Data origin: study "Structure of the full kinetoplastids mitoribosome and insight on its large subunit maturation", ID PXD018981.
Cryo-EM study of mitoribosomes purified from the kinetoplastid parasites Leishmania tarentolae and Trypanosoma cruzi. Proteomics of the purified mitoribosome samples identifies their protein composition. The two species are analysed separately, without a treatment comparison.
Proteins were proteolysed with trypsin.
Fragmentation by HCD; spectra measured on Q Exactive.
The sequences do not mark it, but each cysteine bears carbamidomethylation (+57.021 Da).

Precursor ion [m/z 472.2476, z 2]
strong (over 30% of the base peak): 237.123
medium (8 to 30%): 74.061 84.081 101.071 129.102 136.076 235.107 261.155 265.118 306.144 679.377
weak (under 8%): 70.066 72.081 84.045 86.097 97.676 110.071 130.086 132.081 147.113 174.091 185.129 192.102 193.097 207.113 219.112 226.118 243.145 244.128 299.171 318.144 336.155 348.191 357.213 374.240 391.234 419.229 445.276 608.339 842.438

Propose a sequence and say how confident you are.
TYAYALNK
Estimated confidence: 99%

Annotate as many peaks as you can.
a2	237.12
imm Y	136.08
y6	679.38
y2	261.16
b2	265.12
AYA internal	306.14
a1	74.06
YA internal	235.11
y1-18	129.10
imm K-17	84.08
y5	608.34
y4	445.28
y3	374.24
YA-28 internal	207.11
y1	147.11
imm L/I	86.10
b3	336.16
y2-17	244.13
AYAL internal	419.23
ALN internal	299.17
y1-17	130.09
y2-18	243.15
AL internal	185.13
y3-17	357.21
y7	842.44
b3-18	318.14
YAL internal	348.19

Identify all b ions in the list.
b2 and b3.

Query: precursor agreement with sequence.
The mass error is -0.5 ppm, as the calculated m/z is 472.2478.